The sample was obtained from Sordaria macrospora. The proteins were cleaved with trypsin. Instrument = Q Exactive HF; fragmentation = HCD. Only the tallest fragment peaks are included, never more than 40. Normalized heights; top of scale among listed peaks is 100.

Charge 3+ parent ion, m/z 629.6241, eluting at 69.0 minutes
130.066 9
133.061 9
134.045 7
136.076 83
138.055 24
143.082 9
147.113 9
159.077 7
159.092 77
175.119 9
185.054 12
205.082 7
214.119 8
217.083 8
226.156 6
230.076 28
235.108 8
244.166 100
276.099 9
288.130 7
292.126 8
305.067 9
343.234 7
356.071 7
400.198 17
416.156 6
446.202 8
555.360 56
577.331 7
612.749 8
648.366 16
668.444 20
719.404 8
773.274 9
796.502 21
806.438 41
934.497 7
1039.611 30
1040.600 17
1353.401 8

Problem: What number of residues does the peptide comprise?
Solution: Number of residues: 17.

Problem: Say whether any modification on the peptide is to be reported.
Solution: No modification to report.

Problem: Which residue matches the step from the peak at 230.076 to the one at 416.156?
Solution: That is a gap of 186.080, so it matches tryptophan (W) (residue mass 186.079).

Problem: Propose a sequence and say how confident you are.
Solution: DNWSSEAYQSAASFVPK - confident

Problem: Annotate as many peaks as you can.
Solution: y1 at 147.113, y2 at 244.166, y3 at 343.234, y5 at 577.331, y6 at 648.366, y7 at 719.404, y8 at 806.438, y9 at 934.497, b2 at 230.076, b3 at 416.156, y2-H2O at 226.156, b7-NH3 at 773.274, internal AA at 143.082, internal SA at 159.077, internal SE at 217.083, internal AY at 235.108, internal YQ at 292.126, Y immonium at 136.076, W immonium at 159.092

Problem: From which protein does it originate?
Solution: Methyltransferase domain-containing protein (SMACR_01627, A0A8S9A0M5), residues 8 to 24.

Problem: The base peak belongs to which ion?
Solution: Ion y2 is the peak at m/z 244.166: the last 2 residues (PK), charge 1+.